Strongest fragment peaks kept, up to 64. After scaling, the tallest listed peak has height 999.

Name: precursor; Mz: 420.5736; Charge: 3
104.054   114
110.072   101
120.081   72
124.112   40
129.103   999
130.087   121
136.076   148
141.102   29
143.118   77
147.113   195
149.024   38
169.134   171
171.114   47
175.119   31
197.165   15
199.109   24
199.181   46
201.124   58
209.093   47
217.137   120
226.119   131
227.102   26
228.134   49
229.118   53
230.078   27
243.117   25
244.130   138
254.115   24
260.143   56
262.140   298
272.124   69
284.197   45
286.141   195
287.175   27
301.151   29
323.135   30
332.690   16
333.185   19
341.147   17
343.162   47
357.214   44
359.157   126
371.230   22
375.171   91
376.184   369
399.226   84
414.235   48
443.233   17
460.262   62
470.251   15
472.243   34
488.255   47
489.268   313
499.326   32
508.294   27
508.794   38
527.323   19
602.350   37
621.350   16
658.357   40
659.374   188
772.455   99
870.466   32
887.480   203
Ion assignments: y1 (147.113) | y2 (262.140) | y3 (376.184) | y4 (489.268) | y5 (602.350) | y6 (659.374) | y7 (772.455) | y8 (887.480) | y9^2 (508.294) | b4 (488.255) | b6 (658.357) | y1-18 (129.103) | y1-17 (130.087) | y2-18 (244.130) | y3-17 (359.157) | y4-17 (472.243) | y8-17 (870.466) | a2 (217.137) | a4 (460.262) | int(LG-28) (143.118) | int(LG) (171.114) | int(DL-28) (201.124) | int(LN) (228.134) | int(DL) (229.118) | int(ND) (230.078) | int(MK) (260.143) | int(LGL) (284.197) | int(DLG) (286.141) | int(LND) (343.162) | int(KDL) (357.214) | int(MKD) (375.171) | int(DLGL) (399.226) | int(KDLG) (414.235) | immonium M (104.054)
Top candidate: IMKDLGLLNDK
Estimated confidence: tentative
Other candidates: IMKDLGILNDK (tentative)

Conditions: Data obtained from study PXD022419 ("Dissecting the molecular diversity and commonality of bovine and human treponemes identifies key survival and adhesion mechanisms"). The sample: material: cell pellet. Peptides were generated by digestion with trypsin. MS used: Q Exactive.